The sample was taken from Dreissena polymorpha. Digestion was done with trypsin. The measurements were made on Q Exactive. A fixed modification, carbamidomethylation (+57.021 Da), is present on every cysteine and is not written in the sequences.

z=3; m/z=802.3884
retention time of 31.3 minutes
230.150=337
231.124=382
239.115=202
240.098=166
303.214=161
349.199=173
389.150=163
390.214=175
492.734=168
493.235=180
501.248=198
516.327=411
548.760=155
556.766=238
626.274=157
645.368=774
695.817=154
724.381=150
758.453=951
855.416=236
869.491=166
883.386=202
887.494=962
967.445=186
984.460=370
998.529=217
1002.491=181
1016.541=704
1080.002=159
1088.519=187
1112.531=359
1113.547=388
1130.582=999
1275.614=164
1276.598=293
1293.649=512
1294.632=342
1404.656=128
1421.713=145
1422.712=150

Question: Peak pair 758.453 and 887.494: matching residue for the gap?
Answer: Difference 129.041, in line with glutamate (E) (residue mass 129.043).

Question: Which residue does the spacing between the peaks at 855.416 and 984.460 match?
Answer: A difference of 129.044 is observed; it matches glutamate (E), residue mass 129.043.

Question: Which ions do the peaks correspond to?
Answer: {"230.150": "b2", "239.115": "HT internal", "303.214": "y2", "349.199": "b3-18", "389.150": "QME internal", "492.734": "b8^2", "493.235": "b8^2+i", "516.327": "y4", "556.766": "b9^2", "645.368": "y5", "724.381": "b6", "758.453": "y6", "855.416": "b7", "869.491": "y7-18", "887.494": "y7", "984.460": "b8", "998.529": "y8-18", "1016.541": "y8", "1080.002": "y17-17^2", "1088.519": "y17^2", "1113.547": "y9-17", "1130.582": "y9", "1293.649": "y10", "1421.713": "y11", "1422.712": "y11+i"}

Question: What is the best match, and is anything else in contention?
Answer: TKHTQQMEQYNEELENVRK 99%

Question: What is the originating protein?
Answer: Myosin motor domain-containing protein (DPMN_026642, A0A9D4RDQ0), residues 1092 to 1110 (not unique: other genes encoding it, 1).

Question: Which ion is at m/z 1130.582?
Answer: The m/z 1130.582 peak is y9, meaning the last 9 residues (NEELENVRK), charge 1+.